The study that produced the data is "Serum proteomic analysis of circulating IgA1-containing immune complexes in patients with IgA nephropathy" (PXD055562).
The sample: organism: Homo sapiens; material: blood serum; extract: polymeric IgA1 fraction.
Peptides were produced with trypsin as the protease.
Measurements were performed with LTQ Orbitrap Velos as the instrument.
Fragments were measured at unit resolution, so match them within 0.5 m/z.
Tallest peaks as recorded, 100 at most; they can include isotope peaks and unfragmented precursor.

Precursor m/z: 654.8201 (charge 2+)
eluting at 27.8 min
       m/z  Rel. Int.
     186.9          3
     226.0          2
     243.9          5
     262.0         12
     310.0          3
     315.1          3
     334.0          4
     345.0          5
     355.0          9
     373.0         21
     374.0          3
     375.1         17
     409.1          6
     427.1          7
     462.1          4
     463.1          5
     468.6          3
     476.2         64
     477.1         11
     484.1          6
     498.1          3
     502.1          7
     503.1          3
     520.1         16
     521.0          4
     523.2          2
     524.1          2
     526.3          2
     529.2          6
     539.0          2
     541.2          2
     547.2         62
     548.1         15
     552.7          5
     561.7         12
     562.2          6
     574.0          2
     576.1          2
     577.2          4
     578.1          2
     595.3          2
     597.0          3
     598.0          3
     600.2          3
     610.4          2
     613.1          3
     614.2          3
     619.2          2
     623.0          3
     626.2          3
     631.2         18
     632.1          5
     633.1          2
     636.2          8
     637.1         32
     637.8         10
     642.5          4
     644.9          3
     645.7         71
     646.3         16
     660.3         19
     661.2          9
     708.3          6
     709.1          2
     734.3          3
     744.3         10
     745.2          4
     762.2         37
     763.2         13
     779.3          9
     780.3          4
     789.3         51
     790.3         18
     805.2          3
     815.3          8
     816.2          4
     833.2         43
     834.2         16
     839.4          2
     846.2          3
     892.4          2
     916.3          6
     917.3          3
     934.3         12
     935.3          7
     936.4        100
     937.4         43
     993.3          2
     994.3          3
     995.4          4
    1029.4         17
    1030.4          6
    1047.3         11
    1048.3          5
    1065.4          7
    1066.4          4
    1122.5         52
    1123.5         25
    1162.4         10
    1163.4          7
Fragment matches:
262.0: y2
375.1: y3
476.2: y4
547.2: y5
660.3: y6
789.3: y7
936.4: y8
1065.4: y9
1122.5: y10
561.7: y10 2+
186.9: b2
243.9: b3
373.0: b4
520.1: b5
762.2: b7
833.2: b8
934.3: b9
1047.3: b10
1162.4: b11
529.2: y5-H2O
226.0: b3-H2O
355.0: b4-H2O
502.1: b5-H2O
631.2: b6-H2O
744.3: b7-H2O
815.3: b8-H2O
916.3: b9-H2O
1029.4: b10-H2O
345.0: a4
734.3: a7
805.2: a8
645.7: p-H2O 2+
374.0: b4 13C
477.1: y4 13C
503.1: b5-H2O 13C
521.0: b5 13C
548.1: y5 13C
632.1: b6-H2O 13C
661.2: y6 13C
745.2: b7-H2O 13C
763.2: b7 13C
790.3: y7 13C
816.2: b8-H2O 13C
834.2: b8 13C
917.3: b9-H2O 13C
935.3: b9 13C
937.4: y8 13C
1030.4: b10-H2O 13C
1066.4: y9 13C
1123.5: y10 13C
1163.4: b11 13C
Peptide matches:
  GEGEFEIATIDK (confidence 50%)
  GEGEFEIATLDK (confidence 50%)
Precursor neutral mass: 1307.626 Da